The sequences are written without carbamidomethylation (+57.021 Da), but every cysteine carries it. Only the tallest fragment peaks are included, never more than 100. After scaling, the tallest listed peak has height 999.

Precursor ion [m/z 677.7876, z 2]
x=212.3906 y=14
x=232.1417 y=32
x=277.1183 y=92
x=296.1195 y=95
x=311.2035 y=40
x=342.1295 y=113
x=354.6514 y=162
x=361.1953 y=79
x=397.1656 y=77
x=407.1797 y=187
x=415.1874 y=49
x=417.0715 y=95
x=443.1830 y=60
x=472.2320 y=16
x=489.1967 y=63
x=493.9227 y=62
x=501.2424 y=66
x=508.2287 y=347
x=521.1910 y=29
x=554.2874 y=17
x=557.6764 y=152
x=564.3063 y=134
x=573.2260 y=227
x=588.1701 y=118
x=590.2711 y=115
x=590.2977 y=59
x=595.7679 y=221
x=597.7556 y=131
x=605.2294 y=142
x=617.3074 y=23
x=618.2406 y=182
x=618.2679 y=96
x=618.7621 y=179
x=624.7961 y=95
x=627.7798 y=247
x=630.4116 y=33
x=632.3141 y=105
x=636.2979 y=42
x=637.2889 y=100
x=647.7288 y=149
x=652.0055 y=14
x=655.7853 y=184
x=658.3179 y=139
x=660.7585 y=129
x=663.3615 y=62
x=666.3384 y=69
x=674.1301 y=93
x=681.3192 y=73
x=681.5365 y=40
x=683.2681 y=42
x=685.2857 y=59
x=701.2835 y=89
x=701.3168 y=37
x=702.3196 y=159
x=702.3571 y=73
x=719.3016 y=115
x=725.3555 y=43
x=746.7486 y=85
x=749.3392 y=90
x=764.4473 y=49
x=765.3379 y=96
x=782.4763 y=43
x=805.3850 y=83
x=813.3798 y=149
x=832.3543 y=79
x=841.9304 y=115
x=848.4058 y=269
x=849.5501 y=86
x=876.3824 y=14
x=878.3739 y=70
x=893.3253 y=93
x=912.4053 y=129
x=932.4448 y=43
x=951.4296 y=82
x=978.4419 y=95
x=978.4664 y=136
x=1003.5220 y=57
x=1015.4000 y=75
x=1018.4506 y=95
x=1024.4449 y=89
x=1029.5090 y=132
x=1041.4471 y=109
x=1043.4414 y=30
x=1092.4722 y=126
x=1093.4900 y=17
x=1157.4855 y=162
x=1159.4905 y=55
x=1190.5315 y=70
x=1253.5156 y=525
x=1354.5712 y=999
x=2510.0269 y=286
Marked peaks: 361.1953 y2, 508.2287 y3, 636.2979 y4, 765.3379 y5, 912.4053 y6, 1041.4471 y7, 1253.5156 y9, 443.1830 b4, 719.3016 b6, 848.4058 y6-64, 1092.4722 y8-64, 618.2679 y9-18^2, 618.7621 y9-17^2, 296.1195 b3-18, 701.2835 b6-18, 1354.5712 p
Proposed sequence: TPDEFEQM(ox)WR
Confidence: firm, 99%
Competing matches: none found
Modifications: oxidation on M8
Calculated monoisotopic mass: 1353.5660 Da
Matched intensity: 33%
Cleavages seen: 7 of 9
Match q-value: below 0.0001
Protein: Brefeldin A resistance protein (bfr1, P41820)
Precursor neutral mass: 1353.561 Da
Residues the ladder does not order: P2-D3, W9-R10

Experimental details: Sample origin: Schizosaccharomyces pombe 927. Anti-cMyc immunoprecipitation from mitochondria (Mg2+), short SDS-PAGE migration, Coomassie staining, in-gel trypsin digestion; nanoElute C18 Aurora column 100 min gradient, timsTOF Pro PASEF DDA, m/z 100-1700. Sample details: material: mitochondria; extract: anti-cMyc immunoprecipitate. The proteins had been digested by trypsin. Instrument of acquisition: timsTOF Pro.